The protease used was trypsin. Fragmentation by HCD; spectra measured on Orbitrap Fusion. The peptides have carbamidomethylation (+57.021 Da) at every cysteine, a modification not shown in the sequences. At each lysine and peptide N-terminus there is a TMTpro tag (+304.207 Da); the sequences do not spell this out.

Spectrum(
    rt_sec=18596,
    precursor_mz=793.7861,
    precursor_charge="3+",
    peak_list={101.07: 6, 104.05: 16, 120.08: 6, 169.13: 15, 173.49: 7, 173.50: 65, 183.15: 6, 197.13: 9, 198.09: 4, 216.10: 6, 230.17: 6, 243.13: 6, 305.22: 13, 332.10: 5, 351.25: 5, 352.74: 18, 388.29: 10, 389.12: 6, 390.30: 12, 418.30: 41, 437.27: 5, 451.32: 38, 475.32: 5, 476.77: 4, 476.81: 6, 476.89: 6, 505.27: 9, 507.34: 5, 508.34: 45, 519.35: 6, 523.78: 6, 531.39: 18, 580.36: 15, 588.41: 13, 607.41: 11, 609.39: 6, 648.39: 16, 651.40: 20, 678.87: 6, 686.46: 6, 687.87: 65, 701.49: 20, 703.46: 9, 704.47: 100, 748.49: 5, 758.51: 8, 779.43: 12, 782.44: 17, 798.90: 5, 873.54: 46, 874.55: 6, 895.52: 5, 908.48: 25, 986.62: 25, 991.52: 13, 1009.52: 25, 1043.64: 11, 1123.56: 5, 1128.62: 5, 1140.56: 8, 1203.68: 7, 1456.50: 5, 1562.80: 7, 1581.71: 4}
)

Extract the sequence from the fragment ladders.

Precursor m/z = 793.7861, charge = 3+, neutral mass = 2378.336 Da.

Reading from the C-terminal end, the y series starts at water plus a proton (19.018):
y1 451.32: +432.30 = K(+304.21)
y2 508.34: +57.02 = G
y3 607.41: +99.07 = V
y4 704.47: +97.06 = P
Remainder from the last y ion to MH+: 1674.87 = a gap of unknown composition

In the b series, reading runs from the N-terminus and begins at a proton (1.007):
b1 418.30: +417.29 = L/I with the terminal +304.21
b2 531.39: +113.09 = L/I
b3 588.41: +57.02 = G
b4 701.49: +113.08 = L/I
b5 758.51: +57.02 = G
b6 873.54: +115.03 = D
b7 986.62: +113.08 = L/I
b8 1043.64: +57.02 = G
b9 1203.68: +160.04 = C(+57.02)
b 1562.80: +359.12 = a gap of unknown composition

Between the cleavages of b 1562.80 and y 704.47, by the precursor mass: 113.08 = L/I

Putting the steps together: LLGLGDLGC[359.12]LPVGK. This is not a full sequence. Any L could be I.

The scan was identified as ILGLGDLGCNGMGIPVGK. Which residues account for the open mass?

- NGMG: calculated 359.126, observed 359.12
Its calculated mass is 2378.331 Da, and the precursor gives 2378.336.

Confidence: 99%
Fragment assignments: 104.05 M immonium, 169.13 int. PV-CO, 197.13 int. PV, 305.22 intact tag, 332.10 int. GCN, 352.74 y4++, 389.12 int. GCNG, 390.30 a1, 418.30 b1, 451.32 y1, 508.34 y2, 531.39 b2, 588.41 b3, 607.41 y3, 686.46 y4-H2O, 701.49 b4, 704.47 y4, 758.51 b5, 873.54 b6, 986.62 b7, 1043.64 b8, 1203.68 b9, 1562.80 b13
Probable second peptide in the scan: LTEMETMQSQLMAEK, 3+, precursor 793.42. Ions: 519.35 b2, 580.36 y2, 648.39 b3, 651.40 y3, 779.43 b4, 782.44 y4, 895.52 y5, 908.48 b5, 1009.52 b6, 1140.56 b7